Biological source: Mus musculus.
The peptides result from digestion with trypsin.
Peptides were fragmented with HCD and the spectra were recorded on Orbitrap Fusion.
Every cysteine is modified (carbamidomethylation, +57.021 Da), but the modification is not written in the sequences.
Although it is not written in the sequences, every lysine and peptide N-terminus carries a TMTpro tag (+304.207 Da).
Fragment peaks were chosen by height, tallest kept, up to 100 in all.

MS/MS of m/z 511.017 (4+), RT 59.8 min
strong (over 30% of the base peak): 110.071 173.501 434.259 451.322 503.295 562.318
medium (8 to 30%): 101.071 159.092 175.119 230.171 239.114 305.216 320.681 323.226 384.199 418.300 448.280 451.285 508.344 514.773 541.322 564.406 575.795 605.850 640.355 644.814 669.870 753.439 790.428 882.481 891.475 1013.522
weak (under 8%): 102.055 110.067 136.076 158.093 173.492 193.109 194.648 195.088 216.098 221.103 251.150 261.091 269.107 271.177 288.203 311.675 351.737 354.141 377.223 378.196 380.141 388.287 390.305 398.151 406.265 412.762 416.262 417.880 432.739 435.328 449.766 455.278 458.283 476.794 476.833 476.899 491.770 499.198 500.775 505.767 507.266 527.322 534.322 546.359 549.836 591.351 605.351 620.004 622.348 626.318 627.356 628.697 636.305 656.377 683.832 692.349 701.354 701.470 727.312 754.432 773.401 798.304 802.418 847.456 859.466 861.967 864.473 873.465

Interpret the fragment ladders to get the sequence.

The precursor ion (m/z 511.017, charge 4+) has a neutral mass of 2040.039 Da.

Beginning at water plus a proton (19.018), read the y ions from the C-terminus:
y1 175.119: +156.101 = R
y2 288.203: +113.084 = L/I
y3 416.262: +128.059 = Q
y4 503.295: +87.033 = S
y5 640.355: +137.060 = H
y6 753.439: +113.084 = L/I
y7 882.481: +129.042 = E
y8 1013.522: +131.041 = M
Remainder from the last y ion to MH+: 1027.52 = a gap of unknown composition

The b ladder begins at 1.007 (a proton) and is read from the N-terminus:
b1 434.259: +433.252 = E with the terminal +304.21
b2 562.318: +128.059 = Q
b4 790.428: +228.110 = a gap (could be D + L/I, or E + V, or M + P, in either order)
b5 891.475: +101.047 = T

From b 891.475, y 1013.522 and the neutral mass: 137.06 = H

That gives EQ{228.110}THMELHSQLR; these steps do not settle the rest. L is written for L/I.

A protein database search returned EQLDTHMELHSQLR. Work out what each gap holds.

- LD: calculated 228.111, observed 228.110
Whole peptide: calculated 2040.038 Da, measured 2040.039.

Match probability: 99%
Assigned peaks:
101.071,imm. Q
102.055,imm. E
110.071,imm. H
158.093,y1-NH3
175.119,y1
216.098,int SQ
221.103,int TH-H2O
239.114,int TH
251.150,int LH
261.091,int ME
269.107,int HM
271.177,y2-NH3
288.203,y2
305.216,tag ion
311.675,y5-H2O^2
320.681,y5^2
354.141,int DTH
377.223,y6^2
380.141,int HME-H2O
384.199,y9^3
398.151,int HME
406.265,a1
416.262,y3
417.880,y10^3
432.739,y7-H2O^2
434.259,b1
499.198,int THME
503.295,y4
505.767,b6-H2O^2
507.266,y8^2
514.773,b6^2
534.322,a2
562.318,b2
575.795,y9^2
622.348,y5-H2O
626.318,y10^2
636.305,b8-NH3^2
640.355,y5
644.814,b8^2
683.832,y11^2
692.349,b9-H2O^2
701.354,b9^2
753.439,y6
773.401,b4-NH3
790.428,b4
864.473,y7-H2O
873.465,b5-H2O
882.481,y7
891.475,b5
1013.522,y8